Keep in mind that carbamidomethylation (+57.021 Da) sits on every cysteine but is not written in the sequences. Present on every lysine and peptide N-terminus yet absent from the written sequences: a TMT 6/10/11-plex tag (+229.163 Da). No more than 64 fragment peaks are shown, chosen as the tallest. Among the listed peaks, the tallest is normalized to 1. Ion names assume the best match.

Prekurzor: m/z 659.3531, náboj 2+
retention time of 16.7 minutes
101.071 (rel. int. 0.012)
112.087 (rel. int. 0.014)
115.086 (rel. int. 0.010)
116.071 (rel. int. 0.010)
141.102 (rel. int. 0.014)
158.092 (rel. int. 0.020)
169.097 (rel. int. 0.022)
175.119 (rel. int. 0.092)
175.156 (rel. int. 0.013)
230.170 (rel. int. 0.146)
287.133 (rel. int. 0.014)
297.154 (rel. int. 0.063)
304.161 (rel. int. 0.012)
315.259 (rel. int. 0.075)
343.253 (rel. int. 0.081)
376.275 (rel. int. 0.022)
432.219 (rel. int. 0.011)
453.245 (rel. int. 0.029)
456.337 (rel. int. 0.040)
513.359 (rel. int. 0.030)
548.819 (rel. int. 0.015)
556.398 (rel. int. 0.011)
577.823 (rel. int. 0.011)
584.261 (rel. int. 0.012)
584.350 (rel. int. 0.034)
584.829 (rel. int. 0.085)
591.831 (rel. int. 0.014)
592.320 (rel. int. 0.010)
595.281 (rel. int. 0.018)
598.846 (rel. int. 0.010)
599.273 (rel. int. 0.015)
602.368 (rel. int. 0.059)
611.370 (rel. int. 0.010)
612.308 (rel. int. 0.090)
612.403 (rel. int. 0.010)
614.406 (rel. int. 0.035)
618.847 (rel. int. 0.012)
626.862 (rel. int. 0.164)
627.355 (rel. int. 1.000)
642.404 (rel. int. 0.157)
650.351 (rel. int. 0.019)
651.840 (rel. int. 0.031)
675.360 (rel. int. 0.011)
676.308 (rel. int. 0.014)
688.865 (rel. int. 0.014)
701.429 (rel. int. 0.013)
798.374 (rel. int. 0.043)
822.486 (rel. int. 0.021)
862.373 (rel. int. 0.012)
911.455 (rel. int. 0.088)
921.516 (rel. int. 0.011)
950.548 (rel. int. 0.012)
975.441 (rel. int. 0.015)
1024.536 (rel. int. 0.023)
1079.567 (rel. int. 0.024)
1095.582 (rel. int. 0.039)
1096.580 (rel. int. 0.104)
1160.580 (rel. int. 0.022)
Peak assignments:
m/z 101.071: immonium Q
m/z 112.087: immonium R-NH3
m/z 158.092: y1-NH3
m/z 175.119: y1
m/z 230.170: whole tag
m/z 287.133: y2-NH3
m/z 304.161: y2
m/z 315.259: a1
m/z 343.253: b1
m/z 432.219: y3
m/z 456.337: b2
m/z 513.359: b3
m/z 612.308: y5-CH4SO
m/z 614.406: a4
m/z 627.355: precursor-CH4SO 2+
m/z 642.404: b4
m/z 650.351: precursor-H2O 2+
m/z 676.308: y5
m/z 798.374: y7-CH4SO
m/z 822.486: b6-CH4SO
m/z 862.373: y7
m/z 911.455: y8-CH4SO
m/z 950.548: b7-CH4SO
Peptide call: ILGEPM(+15.99)QER (99%)
Modified residues: oxidation on M6
Molecular formula: C53[13C]4H97N14[15N]O18S
Theoretical neutral mass: 1316.6961 Da
Matched intensity: 67%
Bond coverage: 7 of 8
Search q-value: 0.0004
Neutral mass: 1316.692 Da
Residues whose order the peaks leave open: P5-M6

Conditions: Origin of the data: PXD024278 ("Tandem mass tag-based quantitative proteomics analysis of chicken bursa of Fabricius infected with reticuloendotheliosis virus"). In terms of species, the sample is from Gallus gallus. Recorded for this sample: strain: specific-pathogen-free chicken; material: bursa of Fabricius; fraction: 5. The digest was prepared with trypsin. The fragmentation method was HCD, and the measurements were made on Q Exactive Plus.